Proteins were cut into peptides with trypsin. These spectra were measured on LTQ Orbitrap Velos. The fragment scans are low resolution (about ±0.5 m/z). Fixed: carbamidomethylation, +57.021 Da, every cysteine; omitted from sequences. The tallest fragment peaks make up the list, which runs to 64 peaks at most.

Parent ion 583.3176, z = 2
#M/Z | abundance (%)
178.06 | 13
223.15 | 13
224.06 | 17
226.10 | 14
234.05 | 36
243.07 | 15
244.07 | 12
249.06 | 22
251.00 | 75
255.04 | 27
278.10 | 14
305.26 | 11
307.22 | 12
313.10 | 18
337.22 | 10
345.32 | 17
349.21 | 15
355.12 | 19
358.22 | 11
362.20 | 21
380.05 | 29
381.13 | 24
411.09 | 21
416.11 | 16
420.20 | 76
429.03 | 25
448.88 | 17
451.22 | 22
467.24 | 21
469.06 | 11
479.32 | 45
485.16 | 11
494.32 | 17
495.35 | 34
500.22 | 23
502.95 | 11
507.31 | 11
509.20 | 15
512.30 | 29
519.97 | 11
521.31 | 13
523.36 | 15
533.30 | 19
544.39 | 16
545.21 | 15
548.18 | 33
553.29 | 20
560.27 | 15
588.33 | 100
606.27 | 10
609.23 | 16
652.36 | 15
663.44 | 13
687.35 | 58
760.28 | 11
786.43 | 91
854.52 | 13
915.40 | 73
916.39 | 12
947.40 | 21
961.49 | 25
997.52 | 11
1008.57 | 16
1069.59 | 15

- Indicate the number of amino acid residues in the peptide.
  10 residues in total.

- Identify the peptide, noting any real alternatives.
  LHEVVPENTK, very high

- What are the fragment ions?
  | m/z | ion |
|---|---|
| 223.15 | a2 |
| 251.00 | b2 |
| 362.20 | y3 or b3-H2O |
| 380.05 | b3 |
| 451.22 | a4 |
| 479.32 | b4 |
| 560.27 | b5-H2O |
| 588.33 | y5 |
| 687.35 | y6 |
| 786.43 | y7 |
| 915.40 | y8 |
| 916.39 | y8 isotope |

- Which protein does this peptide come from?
  Isochorismatase family protein (CGC20_23995, D0VWV0), residues 44 to 53.

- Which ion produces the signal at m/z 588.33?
  The peak at m/z 588.33 is y5: the last 5 residues (PENTK), charge 1+.